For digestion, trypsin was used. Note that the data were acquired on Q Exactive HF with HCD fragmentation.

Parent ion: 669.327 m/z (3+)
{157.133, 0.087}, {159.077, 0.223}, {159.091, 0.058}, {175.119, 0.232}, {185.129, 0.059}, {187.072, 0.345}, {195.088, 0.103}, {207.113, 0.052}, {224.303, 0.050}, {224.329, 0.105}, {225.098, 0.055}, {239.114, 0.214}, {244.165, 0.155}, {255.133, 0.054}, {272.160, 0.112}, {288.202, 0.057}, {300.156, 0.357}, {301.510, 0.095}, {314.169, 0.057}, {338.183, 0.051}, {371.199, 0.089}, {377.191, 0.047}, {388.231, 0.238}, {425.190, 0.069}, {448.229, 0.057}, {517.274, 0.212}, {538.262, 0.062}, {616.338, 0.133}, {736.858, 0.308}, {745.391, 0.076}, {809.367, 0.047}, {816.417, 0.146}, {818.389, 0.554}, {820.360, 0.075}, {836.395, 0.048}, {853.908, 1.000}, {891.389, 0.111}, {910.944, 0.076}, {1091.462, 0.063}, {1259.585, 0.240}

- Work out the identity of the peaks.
  y1 +R 175.119, y4 +AAA 388.231, y5 +E 517.274, y6 +V 616.338, y7 +E 745.391, y8 +A 816.417, y13 1259.585, y15^2 +GR 736.858, y16^2 +Y 818.389, y17^2 +A 853.908, b2 +DA 187.072, b3 +I 300.156, b11^2 538.262, a2 159.077, a3 272.160, internal AI-CO 157.133, internal AI 185.129, internal YGR 377.191, internal AYGR 448.229

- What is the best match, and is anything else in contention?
  DAIAYGRPGSSDAEVEAAAR
Confidence: 99%

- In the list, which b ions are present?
  b2, b3 and b11.

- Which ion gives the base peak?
  The identity of the m/z 853.908 peak is y17^2: the last 17 residues (AYGRPGSSDAEVEAAAR), charge 2+.